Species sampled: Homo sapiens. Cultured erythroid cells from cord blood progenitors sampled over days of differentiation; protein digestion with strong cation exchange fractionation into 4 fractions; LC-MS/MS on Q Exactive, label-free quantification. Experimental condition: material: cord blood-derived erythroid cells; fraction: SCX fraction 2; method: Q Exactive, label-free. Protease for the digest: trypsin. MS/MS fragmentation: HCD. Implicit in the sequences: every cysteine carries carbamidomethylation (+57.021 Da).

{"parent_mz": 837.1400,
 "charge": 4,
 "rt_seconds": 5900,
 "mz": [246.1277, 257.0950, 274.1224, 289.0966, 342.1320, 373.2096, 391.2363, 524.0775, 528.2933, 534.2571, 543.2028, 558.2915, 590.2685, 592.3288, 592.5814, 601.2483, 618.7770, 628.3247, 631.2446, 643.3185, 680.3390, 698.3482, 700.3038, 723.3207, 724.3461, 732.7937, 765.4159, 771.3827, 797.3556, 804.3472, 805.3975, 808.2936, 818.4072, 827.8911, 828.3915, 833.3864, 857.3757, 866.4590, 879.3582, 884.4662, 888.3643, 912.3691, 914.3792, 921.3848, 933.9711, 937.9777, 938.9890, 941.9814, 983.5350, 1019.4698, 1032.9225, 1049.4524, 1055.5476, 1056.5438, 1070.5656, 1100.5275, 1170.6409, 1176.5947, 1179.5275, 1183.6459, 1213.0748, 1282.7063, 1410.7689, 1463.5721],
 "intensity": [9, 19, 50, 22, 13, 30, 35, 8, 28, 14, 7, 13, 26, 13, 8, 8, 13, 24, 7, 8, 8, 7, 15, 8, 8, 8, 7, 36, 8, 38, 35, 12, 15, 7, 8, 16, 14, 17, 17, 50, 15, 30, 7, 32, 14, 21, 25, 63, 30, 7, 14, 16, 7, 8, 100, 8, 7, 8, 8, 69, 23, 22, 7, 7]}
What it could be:
1. ICQDM[Oxidation]KEPEDNSPNTCQVISVIQDHPFK - 99%
PTMs: oxidation on M5 | Elemental formula: C140H221N39O50S3 | Monoisotopic mass: 3344.5112 Da | Precursor mass error: +5.9 ppm | Protein match: Hemogen (HEMGN, Q9BXL5) | Protein's organism: Homo sapiens
Ion assignments: 246.1277 = a2 | 274.1224 = b2 | 289.0966 = int CQ | 342.1320 = int PED | 391.2363 = y3 | 528.2933 = y4 | 543.2028 = int PEDNS | 592.3288 = y10++ | 628.3247 = y16+++ | 643.3185 = y5 | 771.3827 = y6 | 866.4590 = y7-H2O | 879.3582 = b15-H2O++ | 884.4662 = y7 | 888.3643 = b15++ | 921.3848 = b7 | 941.9814 = y16++ | 983.5350 = y8 | 1070.5656 = y9 | 1183.6459 = y10 | 1213.0748 = y21++ | 1282.7063 = y11 | 1410.7689 = y12 | 1463.5721 = b12